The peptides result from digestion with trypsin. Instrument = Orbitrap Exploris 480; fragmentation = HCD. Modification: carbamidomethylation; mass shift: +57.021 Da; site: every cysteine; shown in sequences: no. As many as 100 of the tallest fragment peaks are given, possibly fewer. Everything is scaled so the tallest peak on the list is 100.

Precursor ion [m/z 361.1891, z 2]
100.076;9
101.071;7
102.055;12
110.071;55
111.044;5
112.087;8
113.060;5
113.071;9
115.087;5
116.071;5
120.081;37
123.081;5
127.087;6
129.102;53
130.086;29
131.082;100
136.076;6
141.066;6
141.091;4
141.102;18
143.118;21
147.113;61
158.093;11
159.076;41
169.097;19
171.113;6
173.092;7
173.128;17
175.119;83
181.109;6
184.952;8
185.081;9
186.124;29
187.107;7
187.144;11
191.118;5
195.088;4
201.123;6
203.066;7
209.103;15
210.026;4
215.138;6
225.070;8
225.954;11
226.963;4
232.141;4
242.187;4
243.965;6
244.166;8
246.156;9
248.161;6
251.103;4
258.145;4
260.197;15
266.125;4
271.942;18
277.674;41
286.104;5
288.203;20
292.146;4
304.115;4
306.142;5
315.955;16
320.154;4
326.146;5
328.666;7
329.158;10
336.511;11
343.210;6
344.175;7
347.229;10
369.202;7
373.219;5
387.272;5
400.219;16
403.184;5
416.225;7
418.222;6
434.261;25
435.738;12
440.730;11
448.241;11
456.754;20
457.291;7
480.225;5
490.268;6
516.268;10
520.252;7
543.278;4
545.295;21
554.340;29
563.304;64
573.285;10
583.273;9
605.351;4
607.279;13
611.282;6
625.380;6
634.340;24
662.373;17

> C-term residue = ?
Lysine, K.

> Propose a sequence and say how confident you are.
- SAESSLK (prob. 99%)

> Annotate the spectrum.
mz,ion
102.06,imm E
129.10,y1-H2O
130.09,y1-NH3
131.08,a2
141.07,b2-H2O
147.11,y1
159.08,b2
242.19,y2-H2O
260.20,y2
286.10,int ESS-H2O
304.12,int ESS
347.23,y3
434.26,y4
545.30,y5-H2O
563.30,y5
634.34,y6

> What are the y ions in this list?
y1, y2, y3, y4, y5 and y6.